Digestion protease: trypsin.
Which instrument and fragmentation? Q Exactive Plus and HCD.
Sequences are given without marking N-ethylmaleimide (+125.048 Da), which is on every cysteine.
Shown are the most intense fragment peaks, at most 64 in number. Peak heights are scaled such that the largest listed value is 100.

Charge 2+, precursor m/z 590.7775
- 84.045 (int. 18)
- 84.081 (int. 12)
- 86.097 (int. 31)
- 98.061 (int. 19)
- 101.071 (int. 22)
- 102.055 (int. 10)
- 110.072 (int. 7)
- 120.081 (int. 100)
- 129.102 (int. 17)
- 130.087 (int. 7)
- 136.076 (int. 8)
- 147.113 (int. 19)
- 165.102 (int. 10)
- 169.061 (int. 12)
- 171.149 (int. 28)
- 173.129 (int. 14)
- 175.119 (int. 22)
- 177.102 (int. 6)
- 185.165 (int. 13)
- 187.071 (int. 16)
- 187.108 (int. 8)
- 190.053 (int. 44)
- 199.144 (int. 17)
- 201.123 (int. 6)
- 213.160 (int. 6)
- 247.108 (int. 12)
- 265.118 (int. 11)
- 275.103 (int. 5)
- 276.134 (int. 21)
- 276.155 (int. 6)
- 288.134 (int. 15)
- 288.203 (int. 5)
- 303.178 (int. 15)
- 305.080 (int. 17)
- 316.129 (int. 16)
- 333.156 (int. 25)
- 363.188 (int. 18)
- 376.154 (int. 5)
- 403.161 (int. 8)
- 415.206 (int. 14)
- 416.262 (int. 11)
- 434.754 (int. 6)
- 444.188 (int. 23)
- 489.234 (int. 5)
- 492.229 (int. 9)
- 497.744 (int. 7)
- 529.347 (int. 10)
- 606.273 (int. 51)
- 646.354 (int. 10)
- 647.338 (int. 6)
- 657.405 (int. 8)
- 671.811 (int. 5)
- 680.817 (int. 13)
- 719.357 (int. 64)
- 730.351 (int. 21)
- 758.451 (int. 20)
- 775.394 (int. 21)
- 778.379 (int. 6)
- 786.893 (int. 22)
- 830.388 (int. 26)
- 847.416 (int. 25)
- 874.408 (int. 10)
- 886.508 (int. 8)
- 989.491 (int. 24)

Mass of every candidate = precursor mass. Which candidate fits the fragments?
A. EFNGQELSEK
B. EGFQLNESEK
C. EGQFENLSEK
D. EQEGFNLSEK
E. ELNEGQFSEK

B fits best. Ion types: b and y; matched: 3 for A, 9 for B, 6 for C, 3 for D and 3 for E.

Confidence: 0.99
Peak identities: 147.113 [y1], 276.155 [y2], 363.188 [y3], 492.229 [y4], 606.273 [y5], 719.357 [y6], 847.416 [y7], 497.744 [y8^2], 187.071 [b2], 129.102 [y1-H2O], 130.087 [y1-NH3], 830.388 [y7-NH3], 415.206 [y7-H2O^2], 489.234 [y8-NH3^2], 169.061 [b2-H2O], 316.129 [b3-H2O], 444.188 [b4-H2O], 102.055 [a1], 276.134 [FQ internal], 333.156 [GFQ internal], 84.045 [imm. E-H2O], 84.081 [imm. K-NH3], 86.097 [imm. L/I], 101.071 [imm. Q], 120.081 [imm. F]
Further peaks fit a co-eluting peptide: EYQTQLIQR [z=2] - 175.119 [y1], 303.178 [y2], 416.262 [y3], 529.347 [y4], 657.405 [y5], 758.451 [y6], 886.508 [y7]